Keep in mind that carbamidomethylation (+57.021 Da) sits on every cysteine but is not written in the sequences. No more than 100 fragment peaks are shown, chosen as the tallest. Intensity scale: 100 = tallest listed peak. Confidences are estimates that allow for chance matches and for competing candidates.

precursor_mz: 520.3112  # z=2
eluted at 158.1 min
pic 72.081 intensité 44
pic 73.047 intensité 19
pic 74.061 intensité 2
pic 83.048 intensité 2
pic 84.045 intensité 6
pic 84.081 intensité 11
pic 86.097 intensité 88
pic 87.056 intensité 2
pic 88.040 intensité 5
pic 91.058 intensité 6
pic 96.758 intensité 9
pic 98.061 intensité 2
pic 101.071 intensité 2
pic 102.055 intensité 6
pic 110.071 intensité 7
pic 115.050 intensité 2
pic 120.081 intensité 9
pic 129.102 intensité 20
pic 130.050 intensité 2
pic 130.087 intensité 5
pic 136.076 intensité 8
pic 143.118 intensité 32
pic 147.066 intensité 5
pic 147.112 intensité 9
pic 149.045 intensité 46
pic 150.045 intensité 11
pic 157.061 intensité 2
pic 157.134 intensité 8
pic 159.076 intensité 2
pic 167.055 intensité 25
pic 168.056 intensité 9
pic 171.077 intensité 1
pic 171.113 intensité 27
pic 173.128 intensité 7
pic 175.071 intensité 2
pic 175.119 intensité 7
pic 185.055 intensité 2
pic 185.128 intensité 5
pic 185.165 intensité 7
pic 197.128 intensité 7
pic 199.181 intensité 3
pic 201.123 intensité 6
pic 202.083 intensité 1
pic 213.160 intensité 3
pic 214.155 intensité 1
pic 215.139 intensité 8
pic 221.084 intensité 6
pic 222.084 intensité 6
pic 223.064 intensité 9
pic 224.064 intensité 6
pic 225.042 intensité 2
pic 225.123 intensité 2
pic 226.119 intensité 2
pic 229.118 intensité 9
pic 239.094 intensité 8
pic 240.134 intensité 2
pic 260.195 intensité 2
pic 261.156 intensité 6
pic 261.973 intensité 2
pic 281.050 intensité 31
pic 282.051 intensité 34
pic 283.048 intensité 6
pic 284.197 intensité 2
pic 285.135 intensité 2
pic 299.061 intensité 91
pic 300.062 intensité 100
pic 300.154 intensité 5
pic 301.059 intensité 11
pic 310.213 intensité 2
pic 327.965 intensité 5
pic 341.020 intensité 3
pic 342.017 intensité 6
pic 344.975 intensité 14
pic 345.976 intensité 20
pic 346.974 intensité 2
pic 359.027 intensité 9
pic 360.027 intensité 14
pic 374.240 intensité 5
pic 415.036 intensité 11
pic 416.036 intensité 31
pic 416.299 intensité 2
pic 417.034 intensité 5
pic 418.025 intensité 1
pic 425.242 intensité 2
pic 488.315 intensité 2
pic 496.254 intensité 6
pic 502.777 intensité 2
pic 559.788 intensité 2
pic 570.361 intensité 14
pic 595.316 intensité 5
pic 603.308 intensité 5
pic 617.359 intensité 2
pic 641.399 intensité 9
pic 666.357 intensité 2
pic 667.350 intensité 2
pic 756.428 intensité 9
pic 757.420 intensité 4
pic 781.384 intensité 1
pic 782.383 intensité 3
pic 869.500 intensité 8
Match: VALDAPVLNK
Match confidence: 0.99
Modified residues: none
Formula: C47H82N12O14
Mass error: +0.5 ppm
Share of listed intensity explained: 29%
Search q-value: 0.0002
Source protein: 2-phosphoxylose phosphatase 1 (TRIADDRAFT_55604, B3RVC5)
Order taken from the database: V1-A2, P6-V7
Fragment annotation: 72.08 (V immonium); 84.08 (K-NH3 immonium); 86.10 (L/I immonium); 87.06 (N immonium); 88.04 (D immonium); 129.10 (y1-H2O); 130.09 (y1-NH3); 143.12 (a2); 147.11 (y1); 171.11 (b2); 261.16 (y2); 284.20 (b3); 300.15 (int(ALD)); 310.21 (int(PVL)); 374.24 (y3); 570.36 (y5); 641.40 (y6); 756.43 (y7); 869.50 (y8)

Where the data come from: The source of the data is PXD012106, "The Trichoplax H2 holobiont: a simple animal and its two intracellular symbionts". The sample was sourced from Trichoplax sp. H2. Recorded for this sample: material: whole animals. Proteolysis: trypsin. The measurements used Q Exactive as the mass spectrometer and HCD for fragmentation.